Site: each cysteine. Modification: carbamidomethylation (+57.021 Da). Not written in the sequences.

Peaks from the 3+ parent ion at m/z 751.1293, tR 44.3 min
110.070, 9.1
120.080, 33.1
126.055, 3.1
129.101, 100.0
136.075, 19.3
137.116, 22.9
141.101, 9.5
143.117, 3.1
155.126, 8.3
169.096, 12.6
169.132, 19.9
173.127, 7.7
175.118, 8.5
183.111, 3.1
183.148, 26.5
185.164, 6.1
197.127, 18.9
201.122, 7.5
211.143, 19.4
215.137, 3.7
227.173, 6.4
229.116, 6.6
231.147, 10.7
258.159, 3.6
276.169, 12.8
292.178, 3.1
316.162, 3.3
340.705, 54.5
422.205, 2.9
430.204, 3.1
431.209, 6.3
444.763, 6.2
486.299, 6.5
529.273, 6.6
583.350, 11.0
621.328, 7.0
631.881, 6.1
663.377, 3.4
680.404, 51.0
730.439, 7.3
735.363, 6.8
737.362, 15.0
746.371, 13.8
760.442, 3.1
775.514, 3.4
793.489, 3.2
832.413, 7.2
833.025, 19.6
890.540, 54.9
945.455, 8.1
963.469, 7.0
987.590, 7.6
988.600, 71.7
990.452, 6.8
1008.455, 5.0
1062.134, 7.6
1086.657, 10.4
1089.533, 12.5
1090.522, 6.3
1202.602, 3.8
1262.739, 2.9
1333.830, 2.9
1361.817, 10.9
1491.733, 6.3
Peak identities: y1 = 175.118; y4 = 486.299; y5 = 583.350; y5(2+) = 292.178; y6 = 680.404; y6(2+) = 340.705; y7 = 793.489; y8 = 890.540; y15(2+) = 833.025; y18(2+) = 988.600; y19(2+) = 1062.134; b2 = 276.169; b11(2+) = 631.881; b12 = 1361.817; y6-NH3 = 663.377; b2-H2O = 258.159; a12 = 1333.830; PV-CO internal = 169.132; LP-CO internal = 183.148; PV internal = 197.127; DL-CO internal = 201.122; LP internal = 211.143; TL internal = 215.137; DL internal = 229.116; immonium F = 120.080
Ranked matches: {"KFPVDLRLPPVVPLPPPTLR": 0.99}
Mods: none; Molecular formula: C109H179N27O24; Calculated monoisotopic mass: 2250.3616 Da; Precursor mass error: +2.0 ppm; Matched intensity: 54%; Bonds covered: 10 of 19; Protein match: Unconventional myosin-XVIIIa (MYO18A, Q92614); Neutral mass: 2250.366 Da; Order not shown by the fragments: P3-D5, L6-V11, P17-L19

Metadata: Organism: Homo sapiens. The study asks whether the androgen dihydrotestosterone changes the proteome of primary human proximal tubular epithelial cells, compared with estradiol and control treatment. Proteomes were quantified with a spike-in SILAC standard in 4 independent experiments, and each sample was fractionated before LC-MS. Sample conditions: material: primary proximal tubular epithelial cells; method: SILAC spike-in (heavy reference), Q Exactive. The method of fragmentation was HCD.